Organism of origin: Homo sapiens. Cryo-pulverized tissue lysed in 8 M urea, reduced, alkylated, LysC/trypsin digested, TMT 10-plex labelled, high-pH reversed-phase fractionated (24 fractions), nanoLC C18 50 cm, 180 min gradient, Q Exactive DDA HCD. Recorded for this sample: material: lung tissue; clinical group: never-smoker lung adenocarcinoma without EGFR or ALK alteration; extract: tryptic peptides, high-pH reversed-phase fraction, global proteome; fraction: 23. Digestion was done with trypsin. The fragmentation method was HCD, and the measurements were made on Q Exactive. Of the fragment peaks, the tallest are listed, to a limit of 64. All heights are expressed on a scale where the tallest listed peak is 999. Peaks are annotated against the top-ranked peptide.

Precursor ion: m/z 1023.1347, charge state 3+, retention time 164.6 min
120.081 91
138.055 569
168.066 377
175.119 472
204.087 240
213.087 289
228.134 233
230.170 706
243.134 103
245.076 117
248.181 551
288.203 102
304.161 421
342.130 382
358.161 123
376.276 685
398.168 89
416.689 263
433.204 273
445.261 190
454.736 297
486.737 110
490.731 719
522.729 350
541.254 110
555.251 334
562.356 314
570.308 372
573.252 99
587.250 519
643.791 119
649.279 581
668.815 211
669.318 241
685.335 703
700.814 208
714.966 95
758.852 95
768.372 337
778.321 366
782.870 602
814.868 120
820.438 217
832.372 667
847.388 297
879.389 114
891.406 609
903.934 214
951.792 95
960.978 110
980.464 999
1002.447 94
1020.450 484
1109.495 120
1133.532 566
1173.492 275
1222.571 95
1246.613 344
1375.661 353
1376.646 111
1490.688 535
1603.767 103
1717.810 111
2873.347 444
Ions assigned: y1+ +R (175.119) | y2+ +E (304.161) | y3+ +E (433.204) | y5+ +SE (649.279) | y6+ +E (778.321) | y7+ +L (891.406) | y8+ +E (1020.450) | y9+ +L (1133.532) | y10+ +L (1246.613) | y11+ +E (1375.661) | y12+ +D (1490.688) | y13+ +I (1603.767) | y14+ +N (1717.810) | y16++ +EI (980.464) | y8-H2O+ (1002.447) | b4-CH4SO+ (570.308) | b5-CH4SO+ (685.335) | b6-CH4SO+ (832.372) | b9-CH4SO+ (1173.492) | int. PDE (342.130) | int. DEI (358.161) | cleaved tag (230.170)
Peptide call: (tmt)-GM(ox)EADM(ox)PDEINIDELLELESEEER
Reliability: almost certain
Close rivals: none found
Elemental formula: C123[13C]4H204N29[15N]O53S2
Mass error: +2.8 ppm
Share of listed intensity explained: 47%
Bond coverage: 14 of 23
Protein match: Protein phosphatase 1 regulatory subunit 14A (PPP1R14A, Q96A00)
Residues the ladder does not order: G1-D8, E9-I10, S20-E21